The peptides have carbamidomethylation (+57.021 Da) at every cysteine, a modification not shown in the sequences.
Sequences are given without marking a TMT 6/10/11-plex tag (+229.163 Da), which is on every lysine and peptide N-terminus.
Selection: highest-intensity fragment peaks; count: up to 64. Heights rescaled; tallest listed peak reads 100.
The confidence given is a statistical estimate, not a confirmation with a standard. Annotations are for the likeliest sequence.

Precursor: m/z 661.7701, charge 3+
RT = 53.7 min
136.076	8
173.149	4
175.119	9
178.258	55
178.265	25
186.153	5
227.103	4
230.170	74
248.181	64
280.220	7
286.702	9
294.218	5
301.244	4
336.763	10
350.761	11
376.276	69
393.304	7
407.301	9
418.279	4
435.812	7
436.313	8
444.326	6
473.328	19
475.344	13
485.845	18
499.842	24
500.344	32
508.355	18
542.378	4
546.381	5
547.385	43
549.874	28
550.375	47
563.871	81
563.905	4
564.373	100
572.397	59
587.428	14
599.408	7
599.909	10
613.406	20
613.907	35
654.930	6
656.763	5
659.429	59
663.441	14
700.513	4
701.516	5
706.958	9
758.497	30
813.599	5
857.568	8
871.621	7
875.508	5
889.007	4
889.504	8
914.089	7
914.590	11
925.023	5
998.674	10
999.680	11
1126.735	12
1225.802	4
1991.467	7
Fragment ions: 230.170 [whole tag], 286.702 [y3(2+)], 294.218 [b1(2+)], 350.761 [b2(2+)], 376.276 [y1], 407.301 [b3(2+)], 435.812 [b4(2+)], 475.344 [y2], 499.842 [b5(2+)], 563.871 [b6(2+)], 564.373 [b6(2+) M+1], 572.397 [y3], 587.428 [b1], 613.406 [b7(2+)], 659.429 [y4], 700.513 [b2], 758.497 [y5], 813.599 [b3], 857.568 [y6], 998.674 [b5], 999.680 [b5 M+1], 1126.735 [b6], 1225.802 [b7]
Putative peptide: KLLGQQVVSPVK
Match confidence: 99%
Other possibilities: nothing close
Molecular formula: C83[13C]12H166N19[15N]3O22
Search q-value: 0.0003
Observed mass: 1982.288 Da

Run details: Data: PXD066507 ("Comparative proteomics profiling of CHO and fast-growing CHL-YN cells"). Source organism: Cricetulus griseus. Conditions of this sample: tmt channels: CHO-K1-IgG cells, CHL-YN-IgG cells, lung tissue (triplicates); fraction: 23. Protease: trypsin. Tandem mass spectra were obtained on Orbitrap Fusion Lumos by means of HCD fragmentation.